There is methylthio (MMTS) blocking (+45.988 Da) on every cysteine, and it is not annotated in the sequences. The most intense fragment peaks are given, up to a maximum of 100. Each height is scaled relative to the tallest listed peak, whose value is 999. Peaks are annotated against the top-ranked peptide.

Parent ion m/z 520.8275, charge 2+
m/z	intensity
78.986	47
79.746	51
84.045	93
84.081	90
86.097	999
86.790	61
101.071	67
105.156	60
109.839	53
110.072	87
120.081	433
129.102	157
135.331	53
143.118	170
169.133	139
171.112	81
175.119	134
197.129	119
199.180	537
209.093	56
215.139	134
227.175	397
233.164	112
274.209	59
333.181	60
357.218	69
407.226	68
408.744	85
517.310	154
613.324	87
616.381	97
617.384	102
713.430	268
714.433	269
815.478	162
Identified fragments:
84.045	Q-NH3 immonium
86.097	L/I immonium
101.071	Q immonium
169.133	int(PV-CO)
175.119	y1
197.129	int(PV)
199.180	a2
215.139	int(IT)
227.175	b2
357.218	y6^2
517.310	y4
616.381	y5
713.430	y6
Assignment: LITPVTLQR (confidence 99%)
Modified residues: none; Matched intensity: 57%; Bonds covered: 5 of 8; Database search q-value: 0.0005

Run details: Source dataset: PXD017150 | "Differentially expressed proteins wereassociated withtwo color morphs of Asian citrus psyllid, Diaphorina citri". Organism(s): Diaphorina citri. Whole psyllids cryoground, TCA/acetone precipitation, urea/TEAB resuspension, DTT reduction, MMTS alkylation, trypsin digestion, MCX SPE cleanup; LC-MS/MS on a Q Exactive. The proteins were cleaved with trypsin. The instrument was Q Exactive.